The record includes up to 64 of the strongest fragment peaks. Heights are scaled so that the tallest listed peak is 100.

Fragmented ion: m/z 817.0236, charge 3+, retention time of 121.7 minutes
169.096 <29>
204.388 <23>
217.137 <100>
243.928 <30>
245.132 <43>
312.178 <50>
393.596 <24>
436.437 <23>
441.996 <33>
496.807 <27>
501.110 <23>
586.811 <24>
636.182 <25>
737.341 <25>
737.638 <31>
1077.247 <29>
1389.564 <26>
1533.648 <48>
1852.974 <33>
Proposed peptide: MIVDTAGNDPYC[Carbamidomethyl]FVEFYDHR - 0.60
Matched peaks: 217.137: a(2); 245.132: b(2); 312.178: y(2); 737.341: y(5)

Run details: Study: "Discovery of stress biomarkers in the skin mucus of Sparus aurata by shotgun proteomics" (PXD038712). The sample analysed here came from Sparus aurata. Proteins were digested with trypsin. Spectrometer: Q Exactive.